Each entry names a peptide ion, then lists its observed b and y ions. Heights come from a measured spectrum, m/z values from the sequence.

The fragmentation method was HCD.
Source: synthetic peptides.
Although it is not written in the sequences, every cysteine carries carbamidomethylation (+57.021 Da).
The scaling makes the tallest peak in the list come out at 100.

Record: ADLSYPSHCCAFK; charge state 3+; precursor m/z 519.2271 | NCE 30
147.113;11 (y1)
183.113;1 (y3^2)
187.071;19 (b2)
294.181;5 (y2)
300.155;3 (b3)
365.218;1 (y3)
387.187;1 (b4)
411.673;15 (y6^2)
455.189;10 (y7^2)
503.715;100 (y8^2)
525.249;3 (y4)
585.247;32 (y9^2)
628.763;25 (y10^2)
685.280;22 (y5)
685.305;22 (y11^2)
742.818;6 (y12^2)
822.339;9 (y6)
909.371;15 (y7)
1006.423;49 (y8)
1169.487;3 (y9)
1256.519;1 (y10)

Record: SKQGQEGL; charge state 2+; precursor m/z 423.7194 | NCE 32
132.102;100 (y1)
189.123;66 (y2)
216.134;50 (b2)
344.193;23 (b3)
401.214;7 (b4)
529.273;16 (b5)
658.315;5 (b6)
715.337;14 (b7)
759.400;5 (y7)

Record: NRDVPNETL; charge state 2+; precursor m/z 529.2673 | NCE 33
132.102;21 (y1)
233.150;36 (y2)
271.151;3 (b2)
291.653;7 (b5^2)
348.675;3 (b6^2)
386.178;28 (b3)
413.196;14 (b7^2)
463.720;2 (b8^2)
485.247;100 (b4)
573.288;9 (y5)
582.299;4 (b5)
696.342;58 (b6)
825.385;76 (b7)
926.433;12 (b8)

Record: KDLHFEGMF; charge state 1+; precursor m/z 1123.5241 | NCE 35
166.086;4 (y1)
244.129;10 (b2)
297.127;2 (y2)
354.148;2 (y3)
357.213;11 (b3)
494.272;100 (b4)
630.259;6 (y5)
641.341;49 (b5)
767.318;32 (y6)
770.383;30 (b6)
827.405;17 (b7)
880.402;11 (y7)
958.445;25 (b8)
995.429;3 (y8)

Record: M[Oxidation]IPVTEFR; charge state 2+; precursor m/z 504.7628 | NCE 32
175.119;3 (y1)
261.127;7 (b2)
322.187;8 (y2)
358.180;1 (b3)
374.703;11 (y6^2)
451.230;1 (y3)
552.278;11 (y4)
651.346;6 (y5)
748.399;100 (y6)
861.483;1 (y7)

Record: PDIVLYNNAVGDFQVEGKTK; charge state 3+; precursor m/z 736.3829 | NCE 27
147.113;6 (y1)
213.087;87 (b2)
248.160;12 (y2)
326.171;84 (b3)
395.227;2 (y7^2)
425.239;48 (b4)
433.277;18 (y4)
468.761;6 (y8^2)
526.275;2 (y9^2)
538.324;33 (b5)
554.785;16 (y10^2)
562.320;21 (y5)
604.320;15 (y11^2)
639.838;6 (y12^2)
661.388;19 (y6)
696.859;11 (y13^2)
701.387;20 (b6)
753.881;25 (y14^2)
789.446;12 (y7)
815.430;10 (b7)
835.413;63 (y15^2)
891.955;73 (y16^2)
929.473;18 (b8)
936.515;18 (y8)
941.489;49 (y17^2)
980.494;3 (b18^2)
998.031;25 (y18^2)
1000.510;20 (b9)
1051.542;13 (y9)
1055.544;20 (y19^2)
1099.578;5 (b10)
1108.563;100 (y10)
1207.632;38 (y11)
1271.627;6 (b12)
1278.669;12 (y12)
1392.712;5 (y13)
1506.755;4 (y14)

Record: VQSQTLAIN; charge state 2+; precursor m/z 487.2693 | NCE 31
133.061;100 (y1)
228.134;25 (b2)
246.145;20 (y2)
544.273;11 (b5)
728.394;5 (b7)

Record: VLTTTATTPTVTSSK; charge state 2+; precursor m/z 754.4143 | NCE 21
147.113;1 (y1)
213.160;32 (b2)
234.145;4 (y2)
314.207;22 (b3)
321.177;7 (y3)
415.255;7 (b4)
422.225;18 (y4)
516.303;14 (b5)
521.293;2 (y5)
547.290;5 (y11^2)
587.340;22 (b6)
597.814;5 (y12^2)
622.341;1 (y6)
648.338;39 (y13^2)
688.388;9 (b7)
704.880;7 (y14^2)
719.393;68 (y7)
789.435;7 (b8)
820.441;46 (y8)
921.489;100 (y9)
987.536;1 (b10)
992.526;75 (y10)
1086.604;3 (b11)
1093.573;45 (y11)
1187.652;1 (b12)
1194.621;29 (y12)
1295.669;34 (y13)

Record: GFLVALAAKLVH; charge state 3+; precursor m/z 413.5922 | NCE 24
156.077;20 (y1)
205.097;35 (b2)
248.666;1 (y4^2)
255.145;3 (y2)
318.181;10 (b3)
319.703;6 (y6^2)
368.229;3 (y3)
376.245;19 (y7^2)
411.763;62 (y8^2)
417.250;1 (b4)
461.298;85 (y9^2)
488.287;1 (b5)
496.324;4 (y4)
517.840;100 (y10^2)
567.361;10 (y5)
591.374;1 (y11^2)
638.398;18 (y6)
751.482;8 (y7)
822.520;17 (y8)
921.588;1 (y9)

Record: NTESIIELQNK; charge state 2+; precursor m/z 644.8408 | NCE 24
147.113;4 (y1)
216.098;73 (b2)
261.156;17 (y2)
345.140;16 (b3)
372.716;1 (y6^2)
389.214;16 (y3)
432.173;17 (b4)
502.298;26 (y4)
537.295;2 (y9^2)
545.257;10 (b5)
587.819;5 (y10^2)
631.341;56 (y5)
658.341;8 (b6)
744.425;100 (y6)
787.383;5 (b7)
857.509;30 (y7)
900.467;3 (b8)
944.541;80 (y8)
1028.526;2 (b9)
1073.584;65 (y9)
1142.569;1 (b10)
1174.631;1 (y10)

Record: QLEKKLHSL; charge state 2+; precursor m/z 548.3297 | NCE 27
219.134;53 (y2)
242.150;42 (b2)
356.193;36 (y3)
363.237;24 (y6^2)
371.193;17 (b3)
439.266;48 (b7^2)
469.277;17 (y4)
482.782;51 (b8^2)
484.300;26 (y8^2)
597.372;35 (y5)
725.467;52 (y6)
740.466;22 (b6)
854.509;100 (y7)
877.525;11 (b7)